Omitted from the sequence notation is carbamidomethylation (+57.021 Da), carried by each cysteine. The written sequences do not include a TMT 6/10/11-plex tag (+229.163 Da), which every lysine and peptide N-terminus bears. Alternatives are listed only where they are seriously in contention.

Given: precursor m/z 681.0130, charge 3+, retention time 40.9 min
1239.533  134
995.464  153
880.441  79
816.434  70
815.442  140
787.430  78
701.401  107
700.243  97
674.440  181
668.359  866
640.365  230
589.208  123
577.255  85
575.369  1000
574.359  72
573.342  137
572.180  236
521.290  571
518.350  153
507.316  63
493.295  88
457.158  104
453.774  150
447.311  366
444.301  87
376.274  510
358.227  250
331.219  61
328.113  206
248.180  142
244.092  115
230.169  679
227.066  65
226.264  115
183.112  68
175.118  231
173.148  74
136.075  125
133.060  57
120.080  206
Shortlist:
1) QYFPN(deam)DEDQVGAAK	98%
Modifications: deamidation on N5
Elemental formula: C85[13C]8H139N19[15N]2O30
Calculated monoisotopic mass: 2040.0206 Da
Precursor mass error: -1.7 ppm
Intensity explained: 77%
Source protein: Prolyl 4-hydroxylase subunit alpha-1 (P4HA1, P13674)
Location: 119-132
Precursor neutral mass: 2040.017 Da
Assigned peaks: immonium F at 120.080; immonium Y at 136.075; tag ion at 230.169; int DQ at 244.092; int PN(deam)D at 328.113; b1 at 358.227; y1 at 376.274; y2 at 447.311; int PN(deam)DE at 457.158; a2 at 493.295; y3 at 518.350; b2 at 521.290; int PN(deam)DED at 572.180; y4 at 575.369; a3 at 640.365; b3 at 668.359; y5 at 674.440; int PN(deam)DEDQ at 700.243; b5 at 880.441; b6 at 995.464; b8 at 1239.533

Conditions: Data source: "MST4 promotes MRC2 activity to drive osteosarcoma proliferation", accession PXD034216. Origin (species): Homo sapiens. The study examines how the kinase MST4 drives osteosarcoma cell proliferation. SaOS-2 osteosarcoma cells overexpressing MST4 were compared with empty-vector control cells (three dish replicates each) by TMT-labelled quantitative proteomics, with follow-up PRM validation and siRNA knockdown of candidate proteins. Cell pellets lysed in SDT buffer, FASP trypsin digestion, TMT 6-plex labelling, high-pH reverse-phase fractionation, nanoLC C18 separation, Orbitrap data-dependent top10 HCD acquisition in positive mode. Recorded for this sample: strain: SaOS-2; material: osteosarcoma cells; tmt mix: MST4 overexpression and empty vector control, three replicates each. The digest was prepared with trypsin. Peptides were fragmented with HCD and the spectra were recorded on Orbitrap Fusion.